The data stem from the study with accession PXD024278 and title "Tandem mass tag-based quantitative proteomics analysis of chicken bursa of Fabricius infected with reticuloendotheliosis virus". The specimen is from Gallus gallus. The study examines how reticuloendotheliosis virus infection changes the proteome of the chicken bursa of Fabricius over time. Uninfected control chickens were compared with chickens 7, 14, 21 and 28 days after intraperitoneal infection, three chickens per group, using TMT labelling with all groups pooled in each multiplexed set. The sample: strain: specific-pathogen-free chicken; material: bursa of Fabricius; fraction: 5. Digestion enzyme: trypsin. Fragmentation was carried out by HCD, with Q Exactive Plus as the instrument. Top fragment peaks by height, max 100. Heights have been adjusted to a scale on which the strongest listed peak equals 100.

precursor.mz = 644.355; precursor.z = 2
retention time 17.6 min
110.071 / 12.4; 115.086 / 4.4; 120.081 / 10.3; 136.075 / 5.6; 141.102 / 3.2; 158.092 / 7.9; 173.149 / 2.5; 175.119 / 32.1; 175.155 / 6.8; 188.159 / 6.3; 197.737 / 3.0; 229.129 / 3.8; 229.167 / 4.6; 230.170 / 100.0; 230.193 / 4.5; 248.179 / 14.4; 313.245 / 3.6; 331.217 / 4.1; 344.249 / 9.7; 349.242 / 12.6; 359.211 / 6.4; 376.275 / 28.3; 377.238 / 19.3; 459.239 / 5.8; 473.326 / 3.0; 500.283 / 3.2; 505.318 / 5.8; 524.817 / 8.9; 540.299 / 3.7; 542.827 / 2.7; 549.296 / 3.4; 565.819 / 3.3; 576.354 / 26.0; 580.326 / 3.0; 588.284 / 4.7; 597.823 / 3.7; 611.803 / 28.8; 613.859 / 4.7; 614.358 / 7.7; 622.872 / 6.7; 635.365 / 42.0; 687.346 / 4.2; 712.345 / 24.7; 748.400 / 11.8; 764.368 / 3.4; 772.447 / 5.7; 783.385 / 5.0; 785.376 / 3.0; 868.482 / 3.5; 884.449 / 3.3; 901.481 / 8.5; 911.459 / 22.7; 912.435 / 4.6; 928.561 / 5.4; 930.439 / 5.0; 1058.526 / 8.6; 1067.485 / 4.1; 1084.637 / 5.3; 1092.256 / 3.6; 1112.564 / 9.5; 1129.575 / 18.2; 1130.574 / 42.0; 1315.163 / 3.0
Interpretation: (tmt)-FYGDAEK(tmt), 0.95
Modified residues: a TMT 6/10/11-plex tag on the N-terminus and a TMT 6/10/11-plex tag on K7
Chemical formula: C54[13C]8H92N10[15N]2O17
Explained intensity: 41%
Backbone bonds with an ion: 5 of 6
Precursor neutral mass: 1286.695 Da
Stretches of unproven order: G3-D4
Labelled peaks:
* 120.081 = imm F
* 136.075 = imm Y
* 230.170 = whole tag
* 349.242 = a1
* 376.275 = y1
* 377.238 = b1
* 505.318 = y2
* 540.299 = b2
* 576.354 = y3
* 712.345 = b4
* 748.400 = y5
* 783.385 = b5
* 911.459 = y6
* 912.435 = b6